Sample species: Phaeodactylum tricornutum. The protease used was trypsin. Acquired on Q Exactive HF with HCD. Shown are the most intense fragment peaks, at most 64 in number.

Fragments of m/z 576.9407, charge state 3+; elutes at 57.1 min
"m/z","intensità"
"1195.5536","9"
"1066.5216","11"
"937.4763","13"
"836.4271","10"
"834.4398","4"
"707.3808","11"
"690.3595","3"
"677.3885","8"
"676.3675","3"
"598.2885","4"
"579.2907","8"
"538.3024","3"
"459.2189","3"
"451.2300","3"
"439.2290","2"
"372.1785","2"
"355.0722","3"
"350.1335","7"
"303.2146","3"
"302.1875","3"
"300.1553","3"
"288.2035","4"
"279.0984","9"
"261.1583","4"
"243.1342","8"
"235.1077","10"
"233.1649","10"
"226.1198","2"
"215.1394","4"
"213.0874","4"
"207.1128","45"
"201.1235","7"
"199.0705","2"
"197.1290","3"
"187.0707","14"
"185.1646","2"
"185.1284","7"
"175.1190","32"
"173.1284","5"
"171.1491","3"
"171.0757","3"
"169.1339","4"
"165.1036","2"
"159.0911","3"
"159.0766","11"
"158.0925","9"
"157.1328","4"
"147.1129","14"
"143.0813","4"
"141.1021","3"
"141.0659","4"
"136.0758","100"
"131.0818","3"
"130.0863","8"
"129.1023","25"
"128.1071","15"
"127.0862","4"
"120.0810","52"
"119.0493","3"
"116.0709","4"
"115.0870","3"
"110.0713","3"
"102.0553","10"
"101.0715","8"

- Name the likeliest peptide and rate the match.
  AYDALEETEKQFER (prob. 99%)

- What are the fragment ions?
  - 101.0715: Imm-Q
- 102.0553: Imm-E
- 120.0810: Imm-F
- 136.0758: Imm-Y
- 157.1328: int. AL-28
- 158.0925: y1-17
- 159.0766: int. DA-28
- 175.1190: y1
- 185.1284: int. AL
- 187.0707: int. DA
- 207.1128: a2
- 215.1394: int. LE-28
- 226.1198: y3^2+
- 235.1077: b2
- 243.1342: int. LE
- 279.0984: int. YD
- 300.1553: int. DAL
- 350.1335: b3
- 372.1785: int. LEE
- 451.2300: y3
- 579.2907: y4
- 598.2885: y9^2+
- 690.3595: y5-17
- 707.3808: y5
- 836.4271: y6
- 937.4763: y7
- 1066.5216: y8
- 1195.5536: y9

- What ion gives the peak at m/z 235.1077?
  The annotation at m/z 235.1077 is b2, which stands for the first 2 residues (AY), charge 1+.

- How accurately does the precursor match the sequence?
  The error is 0.0 ppm relative to the theoretical m/z of 576.9407.

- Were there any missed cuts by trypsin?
  The peptide has 1, after K10.

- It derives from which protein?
  Violaxanthin deepoxidase (VDE, B7FUR6), residues 419 to 432.